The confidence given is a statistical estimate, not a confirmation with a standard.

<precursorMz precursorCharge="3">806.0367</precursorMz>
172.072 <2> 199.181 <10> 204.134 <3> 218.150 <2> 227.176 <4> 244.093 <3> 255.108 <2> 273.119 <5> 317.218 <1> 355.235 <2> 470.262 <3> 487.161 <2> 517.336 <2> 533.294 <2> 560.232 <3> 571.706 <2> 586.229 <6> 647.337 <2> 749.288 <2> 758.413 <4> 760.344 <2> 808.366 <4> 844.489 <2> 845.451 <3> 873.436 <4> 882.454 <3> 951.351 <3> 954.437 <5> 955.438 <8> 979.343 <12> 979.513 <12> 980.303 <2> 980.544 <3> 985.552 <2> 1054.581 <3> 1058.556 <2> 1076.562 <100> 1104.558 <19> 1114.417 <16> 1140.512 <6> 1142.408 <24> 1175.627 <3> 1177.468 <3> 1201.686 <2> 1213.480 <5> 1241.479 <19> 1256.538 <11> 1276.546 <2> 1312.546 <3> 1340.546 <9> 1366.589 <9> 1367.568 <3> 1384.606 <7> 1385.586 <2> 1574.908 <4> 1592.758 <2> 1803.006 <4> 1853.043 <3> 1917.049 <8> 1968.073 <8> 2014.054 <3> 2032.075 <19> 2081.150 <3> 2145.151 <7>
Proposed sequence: M(ox)DSHVYS(fo)DYVVPPSYDSLLGK (80%); alternatively MDSH(ox)VYS(fo)DYVVPPSYDSLLGK (5%); alternatively none of these (15%)
These differ only in where the modification sits.
Measured neutral mass: 2415.088 Da
Explained peaks, assuming the first: {"199.181": "int(LL-CO)", "204.134": "y2", "227.176": "int(LL)", "317.218": "y3", "487.161": "b4", "517.336": "y5", "560.232": "int(PPSYD)", "571.706": "b9++", "586.229": "b5", "749.288": "b6", "882.454": "y8", "951.351": "a8", "979.343": "b8", "979.513": "y9", "1058.556": "y10-H2O", "1076.562": "y10", "1114.417": "a9", "1142.408": "b9", "1175.627": "y11", "1213.480": "a10", "1241.479": "b10", "1276.546": "b11-CH4SO", "1312.546": "a11", "1340.546": "b11"}

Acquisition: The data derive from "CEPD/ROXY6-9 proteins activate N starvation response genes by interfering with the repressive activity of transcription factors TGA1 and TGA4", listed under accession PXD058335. Derived from Arabidopsis thaliana. Experimental condition: strain: Col-0; material: root; treatment: biotin 150 µM, 1 h; extract: streptavidin pull-down of biotinylated proteins. The proteins underwent trypsin digestion. Instrument for these spectra: Q Exactive HF. Fragment peaks have been charge-reduced to 1+ wherever their charge could be determined.